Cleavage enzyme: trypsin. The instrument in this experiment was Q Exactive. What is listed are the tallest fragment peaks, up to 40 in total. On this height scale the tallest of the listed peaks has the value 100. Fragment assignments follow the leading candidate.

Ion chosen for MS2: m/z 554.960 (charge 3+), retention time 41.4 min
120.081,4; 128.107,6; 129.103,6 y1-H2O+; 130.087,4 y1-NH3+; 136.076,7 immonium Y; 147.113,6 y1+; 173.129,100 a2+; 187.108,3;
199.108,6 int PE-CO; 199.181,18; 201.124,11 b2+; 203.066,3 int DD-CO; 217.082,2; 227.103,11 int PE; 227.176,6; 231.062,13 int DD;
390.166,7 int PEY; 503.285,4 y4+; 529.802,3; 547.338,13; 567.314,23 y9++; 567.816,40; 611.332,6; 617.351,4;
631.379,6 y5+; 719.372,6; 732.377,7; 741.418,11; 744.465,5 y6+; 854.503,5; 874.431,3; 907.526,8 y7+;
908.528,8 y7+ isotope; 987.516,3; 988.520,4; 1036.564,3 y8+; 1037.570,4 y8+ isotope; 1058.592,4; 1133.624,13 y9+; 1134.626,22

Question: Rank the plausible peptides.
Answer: SIDDVPEYLKDQIK (secure, 99%)

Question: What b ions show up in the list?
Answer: b2.